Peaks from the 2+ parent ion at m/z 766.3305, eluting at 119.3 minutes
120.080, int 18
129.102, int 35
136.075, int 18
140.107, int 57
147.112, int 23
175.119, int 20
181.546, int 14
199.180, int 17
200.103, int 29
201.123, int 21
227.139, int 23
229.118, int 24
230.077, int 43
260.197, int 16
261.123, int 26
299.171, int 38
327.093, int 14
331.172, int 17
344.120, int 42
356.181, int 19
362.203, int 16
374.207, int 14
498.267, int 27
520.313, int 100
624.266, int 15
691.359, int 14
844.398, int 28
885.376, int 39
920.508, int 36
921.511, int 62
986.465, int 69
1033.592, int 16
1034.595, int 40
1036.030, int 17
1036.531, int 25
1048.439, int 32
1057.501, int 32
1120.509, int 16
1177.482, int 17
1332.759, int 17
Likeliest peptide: DNNMAPYYEALCK
Match confidence: very likely
Modifications: none
Elemental formula: C66H98N16O22S2
Monoisotopic mass: 1530.6483 Da
Bond coverage: 5 of 12
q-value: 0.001
Measured neutral mass: 1530.646 Da
Residues whose order the peaks leave open: D1-N2, P6-C12
Annotation:
y8+ 986.465
b2+ 230.077
b3+ 344.120
y1-H2O+ 129.102
y9+ 1057.501
y1+ 147.112
imm Y 136.075
int. PYYEA 624.266
b3-NH3+ 327.093

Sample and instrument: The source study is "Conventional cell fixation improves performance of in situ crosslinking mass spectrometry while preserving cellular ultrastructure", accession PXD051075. The study covers Escherichia coli and Homo sapiens. Recorded for this sample: strain: A549; material: cells; treatment: no fixation; dose: 1 mM labeling reagent; time: 30 min labeling; medium: Ham's F-12K with 10% FBS. Proteins were cut into peptides with trypsin. Spectra from Orbitrap Eclipse, fragmentation method HCD.